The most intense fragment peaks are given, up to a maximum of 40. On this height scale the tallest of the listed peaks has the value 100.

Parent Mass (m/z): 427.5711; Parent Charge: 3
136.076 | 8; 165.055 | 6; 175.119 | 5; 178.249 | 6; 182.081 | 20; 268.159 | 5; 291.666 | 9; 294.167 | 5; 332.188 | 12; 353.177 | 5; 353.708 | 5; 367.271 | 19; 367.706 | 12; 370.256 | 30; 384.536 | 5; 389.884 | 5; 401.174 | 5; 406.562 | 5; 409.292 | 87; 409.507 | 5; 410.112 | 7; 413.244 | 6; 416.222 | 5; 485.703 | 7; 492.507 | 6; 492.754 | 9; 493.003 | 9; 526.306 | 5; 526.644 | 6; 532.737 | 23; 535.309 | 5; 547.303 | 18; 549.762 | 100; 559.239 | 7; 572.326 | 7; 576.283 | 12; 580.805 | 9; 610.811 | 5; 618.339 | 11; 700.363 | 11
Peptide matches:
#1 HRLQQAQMLR (weak)
#2 HRLQQAQLMR (weak)
More than one peptide fits the precursor and some of the fragments.
Observed mass: 1279.691 Da
Explained peaks, assuming the first: 175.12 (y1), 547.30 (y4), 618.34 (y5), 572.33 (y9++), 294.17 (b2), 535.31 (b4), 268.16 (b4++), 332.19 (b5++), 367.71 (b6++)

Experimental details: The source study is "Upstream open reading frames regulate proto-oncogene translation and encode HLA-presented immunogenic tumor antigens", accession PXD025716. The biological material was derived from Homo sapiens. Conditions of this sample: material: CD34-enriched hematopoietic progenitor cells from mobilized blood; clinical group: benign (no hematological malignancy); extract: HLA class I peptides (W6/32 immunoaffinity); method: nano-LC-MS/MS, Orbitrap Fusion Lumos, CID, positive. Was there a digestion step? No, the peptides were measured without protease treatment. Method used for fragmentation: CID.